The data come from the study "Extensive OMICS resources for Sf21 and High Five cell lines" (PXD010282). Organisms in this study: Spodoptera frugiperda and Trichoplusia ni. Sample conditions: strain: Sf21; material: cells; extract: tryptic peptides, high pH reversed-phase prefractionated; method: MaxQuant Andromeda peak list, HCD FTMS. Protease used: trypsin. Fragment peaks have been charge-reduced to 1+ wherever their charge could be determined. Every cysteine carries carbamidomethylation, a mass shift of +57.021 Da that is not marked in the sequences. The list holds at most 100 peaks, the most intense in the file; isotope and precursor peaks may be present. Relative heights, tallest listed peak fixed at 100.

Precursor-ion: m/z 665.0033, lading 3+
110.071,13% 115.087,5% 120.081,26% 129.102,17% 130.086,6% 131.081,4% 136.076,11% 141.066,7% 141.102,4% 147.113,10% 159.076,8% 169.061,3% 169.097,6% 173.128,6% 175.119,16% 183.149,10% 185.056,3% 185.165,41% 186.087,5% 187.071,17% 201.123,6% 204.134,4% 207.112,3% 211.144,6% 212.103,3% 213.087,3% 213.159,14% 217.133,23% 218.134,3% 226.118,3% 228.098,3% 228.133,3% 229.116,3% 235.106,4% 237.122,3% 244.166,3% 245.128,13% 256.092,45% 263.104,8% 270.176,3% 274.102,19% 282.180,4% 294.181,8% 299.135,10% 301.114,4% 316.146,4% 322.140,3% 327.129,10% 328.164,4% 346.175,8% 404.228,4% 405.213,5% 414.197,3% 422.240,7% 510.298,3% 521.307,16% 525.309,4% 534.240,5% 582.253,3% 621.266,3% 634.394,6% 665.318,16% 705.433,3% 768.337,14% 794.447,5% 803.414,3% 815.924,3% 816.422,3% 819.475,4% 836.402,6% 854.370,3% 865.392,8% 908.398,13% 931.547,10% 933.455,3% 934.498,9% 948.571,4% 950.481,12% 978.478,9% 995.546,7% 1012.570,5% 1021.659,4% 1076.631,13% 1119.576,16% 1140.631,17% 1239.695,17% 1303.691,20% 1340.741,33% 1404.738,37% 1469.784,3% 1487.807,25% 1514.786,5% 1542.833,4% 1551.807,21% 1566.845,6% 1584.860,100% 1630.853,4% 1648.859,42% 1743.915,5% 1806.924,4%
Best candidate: ADSAPFTYGAPGLRPGM(+15.99)LR
P(correct): 98%
Other contenders: n/a
PTMs: oxidation on M17
Monoisotopic mass: 1991.9887 Da
Precursor mass error: -0.3 ppm
Matched intensity: 52%
Residues the ladder does not order: A1-D2, G9-A10, P11-L18
Peak labels:
- 175.119: y1 +R
- 1012.570: y9
- 1140.631: y11 +GA
- 1303.691: y12 +Y
- 1404.738: y13 +T
- 1551.807: y14 +F
- 1648.859: y15 +P
- 1806.924: y17 +SA
- 187.071: b2 +AD
- 274.102: b3 +S
- 948.571: y9-CH4SO
- 995.546: y9-NH3
- 1076.631: y11-CH4SO
- 1239.695: y12-CH4SO
- 1340.741: y13-CH4SO
- 1487.807: y14-CH4SO
- 1584.860: y15-CH4SO
- 1630.853: y15-H2O
- 815.924: y15-H2O²⁺
- 816.422: y15-NH3²⁺
- 169.061: b2-H2O
- 256.092: b3-H2O
- 327.129: b4-H2O
- 159.076: a2
- 226.118: int(GAP)
- 322.140: int(TYG)
- 328.164: int(PFT-H2O)
- 346.175: int(PFT)
- 120.081: immonium F
- 136.076: immonium Y